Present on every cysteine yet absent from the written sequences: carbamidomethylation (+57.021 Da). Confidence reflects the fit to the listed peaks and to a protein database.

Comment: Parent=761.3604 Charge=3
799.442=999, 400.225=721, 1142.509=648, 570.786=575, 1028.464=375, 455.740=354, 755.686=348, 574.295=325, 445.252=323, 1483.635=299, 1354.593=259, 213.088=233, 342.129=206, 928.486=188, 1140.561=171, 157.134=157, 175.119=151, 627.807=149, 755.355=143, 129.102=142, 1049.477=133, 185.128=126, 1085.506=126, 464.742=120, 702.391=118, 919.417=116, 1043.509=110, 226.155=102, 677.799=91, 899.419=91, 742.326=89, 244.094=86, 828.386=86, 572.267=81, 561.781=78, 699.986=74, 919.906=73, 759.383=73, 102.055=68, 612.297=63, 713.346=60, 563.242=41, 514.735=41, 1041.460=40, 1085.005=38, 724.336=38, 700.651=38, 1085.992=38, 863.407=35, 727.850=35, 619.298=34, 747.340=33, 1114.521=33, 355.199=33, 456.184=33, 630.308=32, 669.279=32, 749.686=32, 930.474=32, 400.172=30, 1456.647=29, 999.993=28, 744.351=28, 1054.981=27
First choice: LANEERDAENPDEPKEGVNR 0.99
Elemental formula: C92H148N30O38 | Calculated monoisotopic mass: 2281.0571 Da | Cleavages seen: 14 of 19 | Source protein: Rab3 GTPase-activating protein non-catalytic subunit (RAB3GAP2, Q9H2M9)
Peak annotations: y1 175.119 | y4 445.252 | y5 574.295 | y6 702.391 | y7 799.442 | y7++ 400.225 | y8 928.486 | y8++ 464.742 | y9 1043.509 | y10 1140.561 | y10++ 570.786 | y11++ 627.807 | y13++ 727.850 | y15++ 863.407 | y18++ 1049.477 | y18+++ 699.986 | y19++ 1085.005 | b2 185.128 | b7 828.386 | b8 899.419 | b9 1028.464 | b9++ 514.735 | b10 1142.509 | b12 1354.593 | b12++ 677.799 | b13 1483.635 | b13++ 742.326 | b16++ 919.417 | y8-H2O++ 455.740 | y10-H2O++ 561.781 | y11-NH3++ 619.298 | b10-NH3++ 563.242 | b12-NH3++ 669.279 | a2 157.134 | precursor-H2O+++ 755.355 | precursor-NH3+++ 755.686 | internal PD 213.088 | internal PK 226.155 | internal NE 244.094 | internal PDE 342.129 | internal EPK 355.199 | immonium E 102.055

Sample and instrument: The biological material was derived from Homo sapiens. Conditions of this sample: extract: whole proteome; method: triplex SILAC (light/medium/heavy), basic reversed-phase fractionation, Q Exactive; silac mix: light DMSO, medium lenalidomide 1 uM, heavy lenalidomide 10 uM; fraction: 04. The proteins were cleaved with trypsin. Fragmentation | HCD.